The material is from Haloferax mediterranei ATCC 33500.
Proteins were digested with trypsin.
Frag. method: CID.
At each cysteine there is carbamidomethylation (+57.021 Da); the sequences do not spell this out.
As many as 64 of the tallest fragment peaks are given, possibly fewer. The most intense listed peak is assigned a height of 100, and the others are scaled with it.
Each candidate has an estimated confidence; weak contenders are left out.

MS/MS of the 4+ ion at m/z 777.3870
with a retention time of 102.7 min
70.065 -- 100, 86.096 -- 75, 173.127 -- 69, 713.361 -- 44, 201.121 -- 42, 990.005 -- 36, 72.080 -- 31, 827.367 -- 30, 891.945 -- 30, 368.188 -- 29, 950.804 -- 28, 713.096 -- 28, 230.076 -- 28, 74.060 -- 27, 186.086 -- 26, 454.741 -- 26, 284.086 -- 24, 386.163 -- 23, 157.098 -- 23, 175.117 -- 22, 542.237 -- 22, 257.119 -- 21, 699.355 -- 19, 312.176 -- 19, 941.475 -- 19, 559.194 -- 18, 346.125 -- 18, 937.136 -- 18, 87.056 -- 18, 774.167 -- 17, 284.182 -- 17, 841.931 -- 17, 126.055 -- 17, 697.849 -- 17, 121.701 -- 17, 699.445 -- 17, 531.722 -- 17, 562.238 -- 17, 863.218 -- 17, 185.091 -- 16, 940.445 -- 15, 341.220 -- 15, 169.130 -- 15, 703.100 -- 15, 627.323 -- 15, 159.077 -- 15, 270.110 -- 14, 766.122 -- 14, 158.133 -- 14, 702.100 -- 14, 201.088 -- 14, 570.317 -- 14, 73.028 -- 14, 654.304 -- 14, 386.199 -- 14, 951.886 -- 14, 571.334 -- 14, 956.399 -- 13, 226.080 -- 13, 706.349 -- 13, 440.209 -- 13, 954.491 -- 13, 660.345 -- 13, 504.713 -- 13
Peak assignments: y1 +R = 175.117 | y2 +H = 312.176 | y7 = 827.367 | y8 +L = 940.445 | y11 2+ +VTI = 627.323 | y16 2+ = 891.945 | y17 2+ +V = 941.475 | y18 2+ +P = 990.005 | y18 3+ = 660.345 | b2 +SL = 201.121 | b6 = 570.317 | b7 +E = 699.355 | a2 = 173.127 | NAAE internal = 386.163 | Imm-P = 70.065 | Imm-V = 72.080 | Imm-T = 74.060 | Imm-L/I = 86.096 | Imm-N = 87.056
Interpretation: SLINAAEEANDPVTEDLAVTILADEEAHR 90%
Precursor error: +2.8 ppm; Matched intensity: 43%; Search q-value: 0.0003; From protein: Ferritin-like protein (HFX_0218, I3R149); Position in protein: 109-137; Taxon: Haloferax mediterranei; Precursor neutral mass: 3105.519 Da